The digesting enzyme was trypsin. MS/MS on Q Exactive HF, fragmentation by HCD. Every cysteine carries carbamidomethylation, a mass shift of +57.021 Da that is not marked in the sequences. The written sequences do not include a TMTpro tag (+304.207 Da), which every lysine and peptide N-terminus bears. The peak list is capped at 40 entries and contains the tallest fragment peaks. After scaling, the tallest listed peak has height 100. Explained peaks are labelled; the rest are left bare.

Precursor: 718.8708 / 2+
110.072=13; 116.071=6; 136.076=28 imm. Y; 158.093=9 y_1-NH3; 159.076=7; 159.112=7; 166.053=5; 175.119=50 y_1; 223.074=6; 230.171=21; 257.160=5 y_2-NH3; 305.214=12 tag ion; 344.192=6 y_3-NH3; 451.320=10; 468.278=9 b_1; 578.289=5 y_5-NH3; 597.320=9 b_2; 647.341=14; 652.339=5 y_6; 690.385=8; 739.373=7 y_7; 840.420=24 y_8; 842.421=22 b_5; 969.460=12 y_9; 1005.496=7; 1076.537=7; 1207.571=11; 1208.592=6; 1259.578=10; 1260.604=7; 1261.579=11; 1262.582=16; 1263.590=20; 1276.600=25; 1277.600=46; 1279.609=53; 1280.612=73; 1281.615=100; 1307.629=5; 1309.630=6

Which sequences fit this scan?
YETSGYASVR (99%)

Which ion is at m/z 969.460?
Assignment for m/z 969.460: y_9, i.e. the last 9 residues (ETSGYASVR), charge 1+.

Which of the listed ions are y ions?
y1, y6, y7, y8 and y9.

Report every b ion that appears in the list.
b1, b2 and b5.